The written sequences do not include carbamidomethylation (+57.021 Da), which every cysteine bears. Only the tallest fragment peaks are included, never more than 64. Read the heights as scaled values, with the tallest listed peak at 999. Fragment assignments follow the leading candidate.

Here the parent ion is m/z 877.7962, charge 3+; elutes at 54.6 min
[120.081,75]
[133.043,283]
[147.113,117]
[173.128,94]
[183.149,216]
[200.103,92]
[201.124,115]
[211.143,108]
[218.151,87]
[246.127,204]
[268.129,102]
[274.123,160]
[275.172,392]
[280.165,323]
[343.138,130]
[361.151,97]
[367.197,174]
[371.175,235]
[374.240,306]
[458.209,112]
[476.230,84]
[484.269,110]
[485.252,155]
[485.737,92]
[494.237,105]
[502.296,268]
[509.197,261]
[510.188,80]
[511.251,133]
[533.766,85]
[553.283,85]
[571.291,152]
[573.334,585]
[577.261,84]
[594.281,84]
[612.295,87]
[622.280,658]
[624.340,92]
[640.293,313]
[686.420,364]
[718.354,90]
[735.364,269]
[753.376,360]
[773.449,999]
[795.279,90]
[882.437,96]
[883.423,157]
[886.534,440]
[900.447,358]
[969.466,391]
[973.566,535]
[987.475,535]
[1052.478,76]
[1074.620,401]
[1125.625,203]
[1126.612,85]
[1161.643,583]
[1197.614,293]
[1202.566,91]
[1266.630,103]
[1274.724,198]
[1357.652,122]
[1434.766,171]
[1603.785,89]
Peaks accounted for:
147.113  y1+ +K
218.151  y2+ +A
275.172  y3+ +G
374.240  y4+ +V
502.296  y5+ +Q
573.334  y6+ +A
686.420  y7+ +L
773.449  y8+ +S
886.534  y9+ +L
973.566  y10+ +S
1074.620  y11+ +T
1161.643  y12+ +S
1274.724  y13+ +L
1434.766  y14+ +C
640.293  b6+
753.376  b7+ +L
900.447  b8+ +F
987.475  b9+ +S
1197.614  b11+ +PI
1357.652  b12+ +C
201.124  y2-NH3+
509.197  b5-H2O+
510.188  b5-NH3+
622.280  b6-H2O+
735.364  b7-H2O+
882.437  b8-H2O+
883.423  b8-NH3+
969.466  b9-H2O+
612.295  a6+
183.149  int(PI-CO)
200.103  int(AQ)
211.143  int(PI)
246.127  int(IC-CO)
274.123  int(IC)
361.151  int(CLS)
371.175  int(PIC)
458.209  int(SPIC)
511.251  int(PADNI)
571.291  int(PICLS)
120.081  Imm-F
133.043  Imm-C(cam)
Likeliest peptide: EPADNILFSPICLSTSLSLAQVGAK
Assignment confidence: 0.99
Runners-up: none
PTMs: only the fixed ones | Chemical formula: C116H191N29O38S | Calculated mass: 2630.3626 Da | Share of listed intensity explained: 81% | Bond coverage: 18 of 24 | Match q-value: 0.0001 | Source protein: Serpin B5 (SERPINB5, A0A3Q1NF64) | Protein positions: 67-91 | Taxon: Bos taurus | Neutral mass: 2630.367 Da | Order not shown by the fragments: E1-I6, P10-I11

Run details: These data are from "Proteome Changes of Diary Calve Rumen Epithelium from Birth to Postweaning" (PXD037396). Sample species: Bos taurus. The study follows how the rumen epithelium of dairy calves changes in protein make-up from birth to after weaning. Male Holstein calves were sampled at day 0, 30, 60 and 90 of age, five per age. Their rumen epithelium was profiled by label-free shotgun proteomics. Conditions of this sample: strain: Holstein; material: rumen epithelium. The protein sample was treated with trypsin for digestion. Instrument = Q Exactive HF; fragmentation = HCD.